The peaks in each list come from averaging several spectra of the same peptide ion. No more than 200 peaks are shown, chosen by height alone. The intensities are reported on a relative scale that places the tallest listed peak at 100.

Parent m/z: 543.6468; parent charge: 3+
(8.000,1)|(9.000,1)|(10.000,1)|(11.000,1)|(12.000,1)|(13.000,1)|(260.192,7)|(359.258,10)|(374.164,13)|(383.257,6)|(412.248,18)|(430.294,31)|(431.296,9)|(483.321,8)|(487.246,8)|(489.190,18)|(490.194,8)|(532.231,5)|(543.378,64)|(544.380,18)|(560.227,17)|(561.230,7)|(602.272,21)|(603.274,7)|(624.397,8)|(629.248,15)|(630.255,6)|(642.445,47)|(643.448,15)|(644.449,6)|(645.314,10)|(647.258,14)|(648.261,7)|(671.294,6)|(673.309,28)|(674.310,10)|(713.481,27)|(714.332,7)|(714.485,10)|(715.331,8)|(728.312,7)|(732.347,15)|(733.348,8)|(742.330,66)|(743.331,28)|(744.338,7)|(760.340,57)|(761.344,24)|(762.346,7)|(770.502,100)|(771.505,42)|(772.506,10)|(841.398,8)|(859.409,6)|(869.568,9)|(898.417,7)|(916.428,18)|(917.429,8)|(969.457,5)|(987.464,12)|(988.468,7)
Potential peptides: {"LPFEDASVGAVLAVIK": "very high"}
Mods: none
Chemical formula: C76H125N17O22
Taxon: Zea mays
What each peak is:
y2 260.192
y3 359.258
internal-PFE 374.164
internal-VLAV 383.257
y4 430.294
y4 iso1 431.296
b4 487.246
internal-PFED 489.190
internal-PFED iso1 490.194
internal-PFEDA 560.227
internal-PFEDA iso1 561.230
b5 602.272
b5 iso1 603.274
y6 642.445
y6 iso1 643.448
y6 iso2 644.449
a6 645.314
internal-PFEDAS 647.258
internal-PFEDAS iso1 648.261
b6 673.309
b6 iso1 674.310
y7 713.481
y7 iso1 714.485
a7 732.347
a7 iso1 733.348
b7-H2O 742.330
b7-H2O iso1 743.331
b7-H2O iso2 744.338
b7 760.340
b7 iso1 761.344
b7 iso2 762.346
y8 770.502
y8 iso1 771.505
y8 iso2 772.506
b8-H2O 841.398
b8 859.409
y9 869.568
b9-H2O 898.417
b9 916.428
b9 iso1 917.429
b10-H2O 969.457
b10 987.464
b10 iso1 988.468

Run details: Species: Zea mays. The experiment used CID for fragmentation.